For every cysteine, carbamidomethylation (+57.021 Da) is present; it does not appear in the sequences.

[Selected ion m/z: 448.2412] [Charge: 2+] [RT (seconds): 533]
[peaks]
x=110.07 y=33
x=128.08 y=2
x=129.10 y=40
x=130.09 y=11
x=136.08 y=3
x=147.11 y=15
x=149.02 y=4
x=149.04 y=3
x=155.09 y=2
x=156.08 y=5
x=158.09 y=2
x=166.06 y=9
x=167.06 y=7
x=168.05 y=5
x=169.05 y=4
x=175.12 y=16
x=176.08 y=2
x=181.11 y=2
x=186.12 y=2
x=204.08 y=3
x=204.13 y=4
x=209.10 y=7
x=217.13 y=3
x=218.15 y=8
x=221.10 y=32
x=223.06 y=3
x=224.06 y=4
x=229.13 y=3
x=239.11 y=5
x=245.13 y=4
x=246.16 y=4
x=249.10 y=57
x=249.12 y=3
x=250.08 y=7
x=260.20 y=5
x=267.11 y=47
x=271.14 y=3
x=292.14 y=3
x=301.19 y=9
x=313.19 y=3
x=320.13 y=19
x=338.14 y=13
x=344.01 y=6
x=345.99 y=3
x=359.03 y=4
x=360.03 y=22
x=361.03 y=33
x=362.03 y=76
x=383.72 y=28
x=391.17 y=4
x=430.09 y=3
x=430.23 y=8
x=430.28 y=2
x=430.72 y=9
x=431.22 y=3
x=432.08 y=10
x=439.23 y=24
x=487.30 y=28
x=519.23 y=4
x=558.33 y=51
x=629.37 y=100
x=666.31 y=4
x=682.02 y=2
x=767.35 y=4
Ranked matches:
* EHAAGALAR (99%)
Error: +0.8 ppm | Bonds covered: 6 of 8 | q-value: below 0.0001
Annotation: 110.07 -> immonium H, 158.09 -> y1-NH3+, 175.12 -> y1+, 181.11 -> int HA-CO, 209.10 -> int HA, 229.13 -> y2-NH3+, 239.11 -> a2+, 246.16 -> y2+, 249.10 -> b2-H2O+, 267.11 -> b2+, 271.14 -> int AAGA, 313.19 -> int AGAL, 320.13 -> b3-H2O+, 338.14 -> b3+, 383.72 -> y8++, 391.17 -> b4-H2O+, 439.23 -> precursor-H2O++, 487.30 -> y5+, 519.23 -> b6-H2O+, 558.33 -> y6+, 629.37 -> y7+

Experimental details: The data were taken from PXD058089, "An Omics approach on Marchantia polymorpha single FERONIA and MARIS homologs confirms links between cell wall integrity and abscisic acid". The sample material stems from Marchantia polymorpha. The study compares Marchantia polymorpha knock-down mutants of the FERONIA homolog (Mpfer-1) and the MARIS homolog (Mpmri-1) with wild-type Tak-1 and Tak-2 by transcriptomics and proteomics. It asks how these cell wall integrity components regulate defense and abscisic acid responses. The digest was prepared with trypsin. Acquisition: HCD on Q Exactive Plus.